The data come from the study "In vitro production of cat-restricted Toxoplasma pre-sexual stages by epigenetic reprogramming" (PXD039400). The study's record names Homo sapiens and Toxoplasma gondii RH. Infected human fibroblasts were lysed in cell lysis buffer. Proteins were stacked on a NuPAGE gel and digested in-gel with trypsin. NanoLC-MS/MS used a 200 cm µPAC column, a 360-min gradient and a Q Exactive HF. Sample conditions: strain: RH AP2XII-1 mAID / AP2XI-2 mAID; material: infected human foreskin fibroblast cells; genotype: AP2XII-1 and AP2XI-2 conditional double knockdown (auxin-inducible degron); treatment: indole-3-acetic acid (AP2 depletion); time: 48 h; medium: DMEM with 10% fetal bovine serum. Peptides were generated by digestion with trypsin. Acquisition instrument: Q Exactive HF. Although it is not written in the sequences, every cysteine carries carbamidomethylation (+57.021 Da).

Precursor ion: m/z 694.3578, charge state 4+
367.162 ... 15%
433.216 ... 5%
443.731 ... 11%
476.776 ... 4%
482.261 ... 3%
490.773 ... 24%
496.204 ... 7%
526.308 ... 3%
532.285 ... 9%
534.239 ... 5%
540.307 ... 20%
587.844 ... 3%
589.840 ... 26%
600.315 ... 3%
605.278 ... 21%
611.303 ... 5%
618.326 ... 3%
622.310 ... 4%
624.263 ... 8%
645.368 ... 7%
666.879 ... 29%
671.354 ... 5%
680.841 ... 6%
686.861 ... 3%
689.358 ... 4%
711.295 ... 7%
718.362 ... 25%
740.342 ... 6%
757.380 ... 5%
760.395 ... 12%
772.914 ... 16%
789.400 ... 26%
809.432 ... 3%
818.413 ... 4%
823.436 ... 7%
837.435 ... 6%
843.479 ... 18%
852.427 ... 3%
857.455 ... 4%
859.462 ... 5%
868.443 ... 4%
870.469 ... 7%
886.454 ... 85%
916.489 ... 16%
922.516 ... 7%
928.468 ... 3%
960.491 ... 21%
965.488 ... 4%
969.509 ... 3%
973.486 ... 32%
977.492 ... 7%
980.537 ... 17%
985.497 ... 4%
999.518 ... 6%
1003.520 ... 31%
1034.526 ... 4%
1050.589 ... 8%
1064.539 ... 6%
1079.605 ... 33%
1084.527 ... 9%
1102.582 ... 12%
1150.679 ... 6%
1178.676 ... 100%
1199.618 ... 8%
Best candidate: KQLCLSLHVVPGPDEQSPALAEEEK (0.99)
Modifications: only the fixed ones; Monoisotopic mass: 2773.3956 Da; Precursor error: +2.3 ppm; Intensity explained: 68%; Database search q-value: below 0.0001; Observed mass: 2773.402 Da; Stretches of unproven order: K1-L7, P11-G12, P13-D14, E22-K25
Ion assignments:
534.239	y4
605.278	y5
718.362	y6
789.400	y7
886.454	y8
443.731	y8²⁺
973.486	y9
843.479	b7
980.537	b8
490.773	b8²⁺
1079.605	b9
540.307	b9²⁺
1178.676	b10
589.840	b10²⁺
666.879	b12²⁺
772.914	b14²⁺
837.435	b15²⁺
868.443	y8-H2O
1084.527	y10-NH3
482.261	b8-NH3²⁺
1150.679	a10
367.162	int PGPD
496.204	int PGPDE
611.303	int PALAEE
624.263	int PGPDEQ